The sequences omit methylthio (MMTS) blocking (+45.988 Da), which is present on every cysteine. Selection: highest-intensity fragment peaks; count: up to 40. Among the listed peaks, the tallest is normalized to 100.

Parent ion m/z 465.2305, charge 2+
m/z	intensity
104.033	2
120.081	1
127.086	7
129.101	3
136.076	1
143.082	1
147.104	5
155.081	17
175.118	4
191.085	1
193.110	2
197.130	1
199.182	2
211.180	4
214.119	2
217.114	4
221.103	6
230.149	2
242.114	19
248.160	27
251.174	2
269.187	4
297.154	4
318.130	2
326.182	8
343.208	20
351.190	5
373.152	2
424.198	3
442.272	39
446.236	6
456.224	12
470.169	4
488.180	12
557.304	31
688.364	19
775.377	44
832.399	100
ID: PGSMDVPAR, probability 99%
Modified residues: none; Theoretical neutral mass: 928.4437 Da; Mass error: +3.0 ppm; Bonds covered: 7 of 8; Cleavage: one end was not made by the enzyme
Fragment assignments:
mz,ion
832.40,y8
775.38,y7
442.27,y4
557.30,y5
343.21,y3
242.11,b3
155.08,b2
456.22,precursor-H2O++
488.18,b5
326.18,y3-NH3
127.09,a2
175.12,y1
470.17,b5-H2O
373.15,b4
214.12,a3

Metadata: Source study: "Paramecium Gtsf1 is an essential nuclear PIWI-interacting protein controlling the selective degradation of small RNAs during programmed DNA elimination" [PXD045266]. Sample organism: Paramecium triaurelia. Conditions of this sample: strain: 51; material: whole cells; time: about 1.5 h before onset of autogamy; extract: anti-FLAG immunoprecipitation. The protease here was trypsin. MS/MS acquired on LTQ Orbitrap Elite.